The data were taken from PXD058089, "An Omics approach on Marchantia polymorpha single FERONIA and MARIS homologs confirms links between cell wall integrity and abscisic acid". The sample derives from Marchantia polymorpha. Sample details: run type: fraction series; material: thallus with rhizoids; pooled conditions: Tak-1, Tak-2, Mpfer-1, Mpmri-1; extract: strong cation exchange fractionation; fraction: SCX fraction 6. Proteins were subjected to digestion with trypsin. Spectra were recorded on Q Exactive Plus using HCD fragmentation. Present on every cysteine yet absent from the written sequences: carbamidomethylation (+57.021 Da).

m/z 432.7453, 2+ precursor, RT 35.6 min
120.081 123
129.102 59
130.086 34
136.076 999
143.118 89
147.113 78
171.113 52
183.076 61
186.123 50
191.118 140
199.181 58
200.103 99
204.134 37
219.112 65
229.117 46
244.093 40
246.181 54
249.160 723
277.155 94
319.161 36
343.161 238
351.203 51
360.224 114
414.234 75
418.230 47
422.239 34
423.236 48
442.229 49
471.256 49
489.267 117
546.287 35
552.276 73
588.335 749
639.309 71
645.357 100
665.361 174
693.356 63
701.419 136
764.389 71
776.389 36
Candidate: YIVENVK
Conf.: 0.99
Modified residues: none
Elemental formula: C40H65N9O12
Explained intensity: 63%
Protein match: Uroporphyrinogen decarboxylase (AXG93_4461s1010, A0A176WS67)
Organism: Marchantia polymorpha
Measured neutral mass: 863.476 Da
Stretches of unproven order: none
Annotation:
147.113: y1+
246.181: y2+
360.224: y3+
489.267: y4+
588.335: y5+
701.419: y6+
277.155: b2+
129.102: y1-H2O+
130.086: y1-NH3+
471.256: y4-H2O+
249.160: a2+
229.117: internal-VE
244.093: internal-EN
136.076: imm. Y
Looks chimeric with: VAGDVAFGK (2+), giving b2+ 171.113, y2+ 204.134, b4+ 343.161, y3+ 351.203, y4+ 422.239, b5+ 442.229, y7+ 693.356, y8+ 764.389